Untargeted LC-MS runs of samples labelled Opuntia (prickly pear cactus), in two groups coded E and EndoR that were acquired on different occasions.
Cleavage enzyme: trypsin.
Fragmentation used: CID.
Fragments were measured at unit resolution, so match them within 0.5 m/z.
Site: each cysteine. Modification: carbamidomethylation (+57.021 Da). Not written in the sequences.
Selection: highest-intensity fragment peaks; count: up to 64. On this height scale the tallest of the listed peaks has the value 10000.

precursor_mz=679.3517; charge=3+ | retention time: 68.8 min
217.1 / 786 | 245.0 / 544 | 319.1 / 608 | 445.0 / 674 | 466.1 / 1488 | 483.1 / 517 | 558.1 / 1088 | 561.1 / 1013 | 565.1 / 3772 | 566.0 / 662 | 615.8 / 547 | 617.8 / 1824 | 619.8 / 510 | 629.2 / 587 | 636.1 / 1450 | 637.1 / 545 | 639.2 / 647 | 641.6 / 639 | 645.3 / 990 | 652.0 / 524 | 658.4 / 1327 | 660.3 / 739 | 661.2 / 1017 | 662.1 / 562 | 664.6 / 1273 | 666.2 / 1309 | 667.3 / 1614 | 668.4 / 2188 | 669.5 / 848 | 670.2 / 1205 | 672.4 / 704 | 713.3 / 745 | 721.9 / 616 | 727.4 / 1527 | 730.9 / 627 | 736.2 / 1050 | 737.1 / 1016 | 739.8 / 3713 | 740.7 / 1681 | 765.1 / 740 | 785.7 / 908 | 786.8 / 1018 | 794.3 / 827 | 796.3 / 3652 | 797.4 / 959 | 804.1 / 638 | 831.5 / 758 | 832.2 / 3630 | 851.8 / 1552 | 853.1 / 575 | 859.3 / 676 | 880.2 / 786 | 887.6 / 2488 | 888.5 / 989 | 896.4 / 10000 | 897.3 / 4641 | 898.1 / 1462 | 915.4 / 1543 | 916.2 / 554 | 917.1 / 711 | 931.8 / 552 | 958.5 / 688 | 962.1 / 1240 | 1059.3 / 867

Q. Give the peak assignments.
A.
896.4  y(16)(2+)
565.1  y(5)
739.8  y(13)(2+)
796.3  y(14)(2+)
832.2  y(15)(2+)
617.8  y(11)(2+)
915.4  b(8)
727.4  b(13)-18(2+)
466.1  y(4)
962.1  y(17)(2+)
558.1  b(5)
736.2  b(13)(2+)
661.2  y(6)-17
561.1  y(10)(2+)
785.7  b(14)(2+)
217.1  a(2)
880.2  y(8)
765.1  y(7)
660.3  y(6)-18
859.3  b(15)(2+)
445.0  b(4)
566.0  y(5) M+1
319.1  y(3)
662.1  y(6)-17 M+1

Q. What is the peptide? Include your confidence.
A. LMEAIEDLKLDSIVM[Oxidation]GSR
ID confidence: firm, 99%
Competing matches: none close